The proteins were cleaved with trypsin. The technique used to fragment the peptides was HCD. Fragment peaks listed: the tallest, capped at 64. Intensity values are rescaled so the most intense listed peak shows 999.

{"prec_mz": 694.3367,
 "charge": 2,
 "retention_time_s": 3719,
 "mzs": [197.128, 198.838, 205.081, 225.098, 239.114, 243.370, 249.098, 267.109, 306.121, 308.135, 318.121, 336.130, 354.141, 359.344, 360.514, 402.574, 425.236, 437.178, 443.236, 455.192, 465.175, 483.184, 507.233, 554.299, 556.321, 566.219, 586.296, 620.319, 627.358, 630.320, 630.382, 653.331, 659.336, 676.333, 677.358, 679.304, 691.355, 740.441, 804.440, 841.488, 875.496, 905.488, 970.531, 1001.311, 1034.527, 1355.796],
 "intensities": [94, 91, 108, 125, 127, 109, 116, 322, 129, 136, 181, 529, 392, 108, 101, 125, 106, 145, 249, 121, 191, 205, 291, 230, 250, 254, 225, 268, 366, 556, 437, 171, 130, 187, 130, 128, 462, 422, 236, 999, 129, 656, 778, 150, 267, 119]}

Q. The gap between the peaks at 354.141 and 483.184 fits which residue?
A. The two peaks differ by 129.043; this matches glutamate (E), residue mass 129.043.

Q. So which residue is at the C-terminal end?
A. Arginine, symbol R.

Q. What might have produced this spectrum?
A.
1. ESHETLAIAM[Oxidation]NR [confident]

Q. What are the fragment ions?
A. 336.13 = b3-H2O | 354.14 = b3 | 443.24 = y4-CH4SO | 455.19 = a4 | 465.18 = b4-H2O | 483.18 = b4 | 507.23 = y4 | 554.30 = y10-CH4SO(2+) | 556.32 = y5-CH4SO | 566.22 = b5-H2O | 586.30 = y10(2+) | 620.32 = y5 | 627.36 = y6-CH4SO | 679.30 = b6-H2O | 691.36 = y6 | 740.44 = y7-CH4SO | 804.44 = y7 | 841.49 = y8-CH4SO | 905.49 = y8 | 970.53 = y9-CH4SO | 1034.53 = y9

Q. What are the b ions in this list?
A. b3 and b4.